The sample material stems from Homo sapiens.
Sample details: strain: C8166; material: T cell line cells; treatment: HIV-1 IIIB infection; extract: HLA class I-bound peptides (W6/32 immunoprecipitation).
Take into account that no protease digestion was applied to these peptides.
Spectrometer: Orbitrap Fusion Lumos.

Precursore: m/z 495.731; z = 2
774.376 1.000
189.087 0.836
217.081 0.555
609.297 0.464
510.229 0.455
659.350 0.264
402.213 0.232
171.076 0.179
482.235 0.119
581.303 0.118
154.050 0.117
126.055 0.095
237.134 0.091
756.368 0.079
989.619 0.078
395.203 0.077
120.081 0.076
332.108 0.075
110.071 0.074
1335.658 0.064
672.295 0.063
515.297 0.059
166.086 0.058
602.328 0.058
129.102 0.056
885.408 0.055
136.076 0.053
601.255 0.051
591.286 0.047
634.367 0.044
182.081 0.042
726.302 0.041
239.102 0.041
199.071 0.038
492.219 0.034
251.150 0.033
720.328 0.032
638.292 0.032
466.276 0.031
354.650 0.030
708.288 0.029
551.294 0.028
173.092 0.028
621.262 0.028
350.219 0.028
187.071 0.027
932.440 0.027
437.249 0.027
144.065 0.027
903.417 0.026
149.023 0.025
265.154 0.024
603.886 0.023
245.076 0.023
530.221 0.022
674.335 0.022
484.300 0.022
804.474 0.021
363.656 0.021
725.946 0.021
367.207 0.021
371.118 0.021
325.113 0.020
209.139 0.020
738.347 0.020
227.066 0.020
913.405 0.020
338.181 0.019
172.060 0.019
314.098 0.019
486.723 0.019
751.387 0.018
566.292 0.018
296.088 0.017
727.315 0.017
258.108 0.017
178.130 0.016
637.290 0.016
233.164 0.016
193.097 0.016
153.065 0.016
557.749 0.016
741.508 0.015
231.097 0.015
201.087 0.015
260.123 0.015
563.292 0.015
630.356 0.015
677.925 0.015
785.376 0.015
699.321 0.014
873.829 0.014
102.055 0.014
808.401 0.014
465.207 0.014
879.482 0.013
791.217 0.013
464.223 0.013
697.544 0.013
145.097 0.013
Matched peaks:
m/z 166.086: y1 +F
m/z 265.154: y2 +V
m/z 402.213: y3 +H
m/z 515.297: y4 +L
m/z 602.328: y5 +S
m/z 659.350: y6 +G
m/z 774.376: y7 +D
m/z 903.417: y8 +E
m/z 217.081: b2 +SE
m/z 332.108: b3 +D
m/z 726.302: b7
m/z 363.656: b7^2
m/z 756.368: y7-H2O
m/z 885.408: y8-H2O
m/z 199.071: b2-H2O
m/z 314.098: b3-H2O
m/z 371.118: b4-H2O
m/z 708.288: b7-H2O
m/z 354.650: b7-H2O^2
m/z 189.087: a2
m/z 486.723: p-H2O^2
m/z 209.139: int. HV-CO
m/z 227.066: int. ED-H2O
m/z 237.134: int. HV
m/z 245.076: int. ED
m/z 251.150: int. LH
m/z 338.181: int. SLH
m/z 350.219: int. LHV
m/z 395.203: int. GSLH
m/z 437.249: int. SLHV
m/z 102.055: imm E
m/z 110.071: imm H
m/z 120.081: imm F
Proposed peptides:
1) SEDGSLHVF, probability 99%
Calculated monoisotopic mass: 989.4454 Da
Intensity explained: 57%
Species: Homo sapiens
Neutral mass: 989.447 Da
Residues whose order the peaks leave open: none